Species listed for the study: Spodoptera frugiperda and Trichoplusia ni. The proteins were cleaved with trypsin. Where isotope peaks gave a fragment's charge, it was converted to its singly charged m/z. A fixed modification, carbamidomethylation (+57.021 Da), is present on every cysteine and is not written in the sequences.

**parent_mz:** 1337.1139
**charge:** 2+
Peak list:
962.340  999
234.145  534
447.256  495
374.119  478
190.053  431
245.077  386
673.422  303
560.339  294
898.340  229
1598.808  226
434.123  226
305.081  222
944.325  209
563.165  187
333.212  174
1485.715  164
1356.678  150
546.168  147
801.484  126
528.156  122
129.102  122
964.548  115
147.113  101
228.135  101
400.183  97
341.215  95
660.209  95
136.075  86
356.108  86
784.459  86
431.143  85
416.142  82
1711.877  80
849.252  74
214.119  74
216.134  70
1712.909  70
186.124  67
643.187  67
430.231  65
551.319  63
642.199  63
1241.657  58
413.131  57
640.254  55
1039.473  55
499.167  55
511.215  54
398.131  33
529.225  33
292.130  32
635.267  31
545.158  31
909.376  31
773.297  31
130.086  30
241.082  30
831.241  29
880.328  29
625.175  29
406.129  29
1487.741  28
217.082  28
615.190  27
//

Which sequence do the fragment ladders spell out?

Converting the precursor at m/z 1337.1139 (2+) to neutral mass gives 2672.213 Da.

y ions, from the C-terminus, starting at water plus a proton (19.018):
y1 147.113: +128.095 = K
y2 234.145: +87.032 = S
y3 333.212: +99.067 = V
y4 447.256: +114.044 = N
y5 560.339: +113.083 = L/I
y6 673.422: +113.083 = L/I
y7 801.484: +128.062 = Q
y8 964.548: +163.064 = Y
y10 1241.657: +277.109 = a gap that could be N + Y
y11 1356.678: +115.021 = D
y12 1485.715: +129.037 = E
y13 1598.808: +113.093 = L/I
y14 1711.877: +113.069 = L/I
The whole peptide (MH+) lies 961.34 above the last y ion, matching an unassigned stretch

b series, read from the N-terminus, beginning at a proton (1.007):
b1 190.053: +189.046 = M(+15.99) with the terminal +42.01
b2 305.081: +115.028 = D
b3 434.123: +129.042 = E
b4 563.165: +129.042 = E
b 849.252: +286.087 = an unassigned stretch
b 962.340: +113.088 = L/I

Putting the steps together: (+42.01)-M(+15.99)DEE(286.087 Da)LLLED(277.109 Da)YQLLNVSK. This is not a full sequence. L is written for L/I.

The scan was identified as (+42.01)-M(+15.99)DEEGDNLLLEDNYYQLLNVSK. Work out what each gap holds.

- GDN: calculated 286.091, observed 286.087
- NY: calculated 277.106, observed 277.109
The peptide's calculated mass is 2672.216 Da.

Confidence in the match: 0.99
Explained peaks: 147.113: y1+, 234.145: y2+, 333.212: y3+, 447.256: y4+, 560.339: y5+, 673.422: y6+, 801.484: y7+, 964.548: y8+, 1241.657: y10+, 1356.678: y11+, 1485.715: y12+, 1598.808: y13+, 1711.877: y14+, 190.053: b1+, 305.081: b2+, 434.123: b3+, 563.165: b4+, 849.252: b7+, 962.340: b8+, 129.102: y1-H2O+, 130.086: y1-NH3+, 216.134: y2-H2O+, 430.231: y4-NH3+, 784.459: y7-NH3+, 241.082: b2-CH4SO+, 499.167: b4-CH4SO+, 545.158: b4-H2O+, 831.241: b7-H2O+, 898.340: b8-CH4SO+, 944.325: b8-H2O+, 406.129: a3+, 186.124: NV-CO internal, 214.119: NV internal, 217.082: DE-CO internal, 228.135: NL internal, 245.077: DE internal, 292.130: YQ internal, 341.215: NLL internal, 356.108: DEE-H2O internal, 374.119: DEE internal, 400.183: GDNL internal, 416.142: EGDN internal, 431.143: DEEG internal, 136.075: imm Y